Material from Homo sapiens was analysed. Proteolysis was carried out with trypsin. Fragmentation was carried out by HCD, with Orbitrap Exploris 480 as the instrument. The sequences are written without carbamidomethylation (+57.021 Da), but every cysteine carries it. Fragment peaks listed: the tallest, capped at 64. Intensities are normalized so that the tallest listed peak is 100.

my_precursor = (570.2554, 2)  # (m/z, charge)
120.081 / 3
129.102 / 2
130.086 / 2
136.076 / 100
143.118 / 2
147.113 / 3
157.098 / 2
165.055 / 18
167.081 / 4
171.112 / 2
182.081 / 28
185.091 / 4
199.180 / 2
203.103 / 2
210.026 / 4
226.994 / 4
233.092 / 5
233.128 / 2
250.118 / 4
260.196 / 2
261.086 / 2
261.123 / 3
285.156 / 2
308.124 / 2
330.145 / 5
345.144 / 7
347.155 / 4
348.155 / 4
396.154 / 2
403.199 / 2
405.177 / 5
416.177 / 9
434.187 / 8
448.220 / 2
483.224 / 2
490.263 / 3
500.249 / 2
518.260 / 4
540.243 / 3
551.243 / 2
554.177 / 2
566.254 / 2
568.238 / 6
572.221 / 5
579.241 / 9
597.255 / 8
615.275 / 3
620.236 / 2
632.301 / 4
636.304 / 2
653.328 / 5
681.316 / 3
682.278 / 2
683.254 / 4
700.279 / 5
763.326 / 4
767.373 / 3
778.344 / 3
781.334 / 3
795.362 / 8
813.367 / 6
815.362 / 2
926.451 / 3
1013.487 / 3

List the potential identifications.
YPSYGLNYY
Confidence in the match: 99%

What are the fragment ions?
182.08: y1
345.14: y2
261.12: b2
348.16: b3
568.24: b5
681.32: b6
795.36: b7
330.15: b3-H2O
778.34: b7-NH3
233.13: a2
540.24: a5
653.33: a6
767.37: a7
143.12: GL-CO internal
157.10: PS-CO internal
167.08: PS-H2O internal
171.11: GL internal
185.09: PS internal
285.16: GLN internal
308.12: SYG internal
405.18: PSYG internal
448.22: YGLN internal
518.26: PSYGL internal
632.30: PSYGLN internal
136.08: imm(Y)

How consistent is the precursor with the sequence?
That is an error of -0.8 ppm, since the calculated m/z is 570.2558.

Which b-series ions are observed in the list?
b2, b3, b5, b6 and b7.